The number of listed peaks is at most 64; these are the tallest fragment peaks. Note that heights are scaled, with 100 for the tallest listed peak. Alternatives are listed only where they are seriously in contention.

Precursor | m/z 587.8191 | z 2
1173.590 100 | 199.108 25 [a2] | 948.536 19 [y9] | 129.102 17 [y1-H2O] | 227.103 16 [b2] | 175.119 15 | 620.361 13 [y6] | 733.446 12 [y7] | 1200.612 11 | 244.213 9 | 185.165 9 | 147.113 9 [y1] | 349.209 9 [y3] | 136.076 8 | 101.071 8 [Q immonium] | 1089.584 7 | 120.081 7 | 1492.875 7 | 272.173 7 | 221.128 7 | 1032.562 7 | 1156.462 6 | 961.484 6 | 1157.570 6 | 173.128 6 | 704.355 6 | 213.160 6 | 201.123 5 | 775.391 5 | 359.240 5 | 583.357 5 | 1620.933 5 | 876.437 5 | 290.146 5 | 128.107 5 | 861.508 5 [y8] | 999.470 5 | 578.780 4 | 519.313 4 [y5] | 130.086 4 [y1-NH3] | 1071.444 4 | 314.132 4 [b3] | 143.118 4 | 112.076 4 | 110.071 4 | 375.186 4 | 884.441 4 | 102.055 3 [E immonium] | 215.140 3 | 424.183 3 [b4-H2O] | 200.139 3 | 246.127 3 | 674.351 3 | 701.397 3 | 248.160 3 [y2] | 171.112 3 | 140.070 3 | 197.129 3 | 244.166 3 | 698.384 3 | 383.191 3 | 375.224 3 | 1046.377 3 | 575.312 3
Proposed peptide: (+26)-EASQLTAVTTK [0.85] or other [0.15]
Calculated monoisotopic mass: 1173.6241 Da; Error: -0.4 ppm; Observed mass: 1173.624 Da; Residues the ladder does not order: E1-A2, A7-V8

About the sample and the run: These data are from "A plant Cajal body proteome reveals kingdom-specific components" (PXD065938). Sample species: Nicotiana benthamiana. Recorded for this sample: material: leaf nuclear fractions and isolated Cajal bodies; extract: fluorescence-activated sorted nuclei and particles, crosslink reversed; method: label-free, Orbitrap Exploris 480, top20 HCD; pooled peak list. Enzymatic digestion was performed using trypsin. Note that fragments of known charge are reported as if singly charged.